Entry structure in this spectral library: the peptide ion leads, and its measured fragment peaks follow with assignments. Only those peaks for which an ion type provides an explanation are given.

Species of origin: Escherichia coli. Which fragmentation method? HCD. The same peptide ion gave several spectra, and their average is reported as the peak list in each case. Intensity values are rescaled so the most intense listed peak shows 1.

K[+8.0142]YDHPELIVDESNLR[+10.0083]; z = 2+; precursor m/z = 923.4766
102.055	0.060 = immonium E
110.071	1.000 = immonium H
136.076	0.259 = immonium Y
185.127	0.608 = y1+
340.186	0.119 = int PEL
416.155	0.078 = int YDH
499.285	0.093 = y4+
524.269	0.142 = a4+
552.265	0.223 = b4+
628.327	0.344 = y5+
743.352	0.061 = y6+
842.421	0.129 = y7+
955.502	0.125 = y8+
1068.586	0.133 = y9+
1197.632	0.044 = y10+
1294.684	0.506 = y11+
Confidence: confident, 99%

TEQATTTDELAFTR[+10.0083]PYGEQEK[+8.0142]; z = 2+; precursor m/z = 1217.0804
101.071	1.000 = immonium Q
102.055	0.149 = immonium E
120.081	0.220 = immonium F
136.076	0.392 = immonium Y
137.116	0.565 = y1-H2O+
155.127	0.457 = y1+
203.102	0.454 = a2+
213.086	0.138 = b2-H2O+
231.097	0.699 = b2+
266.160	0.140 = y2-H2O+
341.145	0.078 = b3-H2O+
359.155	0.555 = b3+
394.213	0.075 = y3-H2O+
395.202	0.271 = y3-NH3+
412.183	0.070 = b4-H2O+
430.193	0.252 = b4+
513.229	0.076 = b5-H2O+
614.277	0.165 = b6-H2O+
858.405	0.245 = y7+
1024.517	0.064 = y8+
1125.559	0.160 = y9+
1272.638	0.241 = y10+
1343.670	0.271 = y11+
1456.743	0.069 = y12+
1585.782	0.078 = y13+
Confidence: confident, 99%

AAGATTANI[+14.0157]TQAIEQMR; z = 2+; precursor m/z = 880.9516
143.081	0.100 = b2+
157.133	0.047 = int AI-CO
175.119	0.245 = y1+
185.128	0.057 = int AI
243.145	0.158 = a4+
269.125	0.022 = int TAN-H2O
271.140	0.168 = b4+
287.135	0.062 = int TAN
306.159	0.092 = y2+
354.176	0.174 = b5-H2O+
372.188	0.097 = b5+
434.217	0.141 = y3+
455.225	0.155 = b6-H2O+
473.236	0.053 = b6+
526.263	0.103 = b7-H2O+
544.273	0.033 = b7+
563.260	0.324 = y4+
640.305	0.034 = b8-H2O+
641.290	0.027 = b8-NH3+
658.315	0.033 = b8+
676.344	0.182 = y5+
747.381	0.283 = y6+
785.414	0.082 = b9+
858.411	0.023 = y7-NH3+
875.440	0.271 = y7+
976.488	1.000 = y8+
1103.588	0.297 = y9+
1200.605	0.044 = y10-NH3+
1217.630	0.545 = y10+
1271.649	0.048 = y11-NH3+
1288.668	0.415 = y11+
1389.717	0.327 = y12+
1490.765	0.195 = y13+
Confidence: confident, 99%

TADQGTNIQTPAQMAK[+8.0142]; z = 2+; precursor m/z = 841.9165
101.071	0.378 = immonium Q
104.053	0.069 = immonium M
137.116	1.000 = y1-H2O+
145.097	0.354 = a2+
155.081	0.084 = b2-H2O+
155.127	0.303 = y1+
173.092	0.319 = b2+
208.153	0.058 = y2-H2O+
226.163	0.202 = y2+
270.108	0.105 = b3-H2O+
288.118	0.149 = b3+
297.155	0.495 = int PAQ
301.113	0.056 = int DQG
357.203	0.193 = y3+
428.196	0.089 = int PAQM
468.235	0.106 = y4-NH3+
485.262	0.114 = y4+
499.233	0.102 = int PAQMA
653.352	0.723 = y6+
754.401	0.251 = y7+
864.443	0.059 = y8-H2O+
865.432	0.163 = y8-NH3+
882.457	0.098 = y8+
995.540	0.063 = y9+
Confidence: confident, 99%

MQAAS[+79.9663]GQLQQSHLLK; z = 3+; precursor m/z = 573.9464
243.080	0.256 = b2-NH3+
260.106	1.000 = b2+
260.197	0.195 = y2+
271.140	0.064 = int QAA
331.143	0.857 = b3+
373.280	0.129 = y3+
402.180	0.269 = b4+
510.339	0.169 = y4+
597.370	0.228 = y5+
725.430	0.203 = y6+
853.487	0.298 = y7+
966.570	0.303 = y8+
1151.650	0.365 = y10+
Confidence: confident, 99%